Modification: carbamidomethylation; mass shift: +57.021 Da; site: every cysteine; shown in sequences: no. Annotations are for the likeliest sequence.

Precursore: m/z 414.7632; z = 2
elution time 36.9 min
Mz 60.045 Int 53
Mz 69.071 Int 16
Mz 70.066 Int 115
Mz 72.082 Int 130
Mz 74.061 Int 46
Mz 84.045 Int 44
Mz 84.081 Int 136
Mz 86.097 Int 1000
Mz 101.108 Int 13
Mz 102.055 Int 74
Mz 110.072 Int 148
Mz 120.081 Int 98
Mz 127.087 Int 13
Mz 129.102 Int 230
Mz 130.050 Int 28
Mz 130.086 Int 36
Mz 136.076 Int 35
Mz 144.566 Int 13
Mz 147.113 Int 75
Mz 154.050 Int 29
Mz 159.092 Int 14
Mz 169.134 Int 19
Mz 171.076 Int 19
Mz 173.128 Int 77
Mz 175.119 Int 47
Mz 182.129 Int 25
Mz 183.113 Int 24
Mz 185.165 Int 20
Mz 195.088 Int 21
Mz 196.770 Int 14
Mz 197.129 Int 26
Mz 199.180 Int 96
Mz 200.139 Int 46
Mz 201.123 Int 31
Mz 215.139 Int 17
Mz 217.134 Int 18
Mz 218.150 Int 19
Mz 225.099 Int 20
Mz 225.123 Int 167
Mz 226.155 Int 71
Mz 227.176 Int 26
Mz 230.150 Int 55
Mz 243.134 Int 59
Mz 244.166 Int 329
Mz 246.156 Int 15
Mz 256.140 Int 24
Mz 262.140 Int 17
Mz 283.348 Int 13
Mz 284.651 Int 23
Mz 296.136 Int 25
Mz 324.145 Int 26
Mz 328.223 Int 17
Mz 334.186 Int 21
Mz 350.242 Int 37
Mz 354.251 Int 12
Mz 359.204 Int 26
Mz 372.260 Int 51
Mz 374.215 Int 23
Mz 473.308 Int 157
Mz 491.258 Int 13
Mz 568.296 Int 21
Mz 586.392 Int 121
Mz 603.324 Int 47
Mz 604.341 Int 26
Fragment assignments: 147.113 is y1, 244.166 is y2, 372.260 is y3, 473.308 is y4, 586.392 is y5, 350.242 is y6 2+, 130.050 is b1, 243.134 is b2, 129.102 is y1-H2O, 130.086 is y1-NH3, 226.155 is y2-H2O, 354.251 is y3-H2O, 225.123 is b2-H2O, 102.055 is a1, 215.139 is a2, 328.223 is a3, 199.180 is int. LL-CO, 227.176 is int. LL, 230.150 is int. TK, 60.045 is immonium S, 70.066 is immonium P, 74.061 is immonium T, 84.081 is immonium K-NH3, 86.097 is immonium L/I, 101.108 is immonium K
Suggested sequence: [Acetyl]-SLLTKPK (confident)
Mods: acetylation on the N-terminus
Calculated monoisotopic mass: 827.5117 Da
Bond coverage: 6 of 6
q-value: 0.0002
Neutral mass: 827.512 Da

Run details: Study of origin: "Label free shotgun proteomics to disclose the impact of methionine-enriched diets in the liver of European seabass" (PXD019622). Sample organism: Dicentrarchus labrax. The sample: material: liver; time: 85 days of feeding. Enzyme used for proteolysis: trypsin. Analysis was carried out on Q Exactive.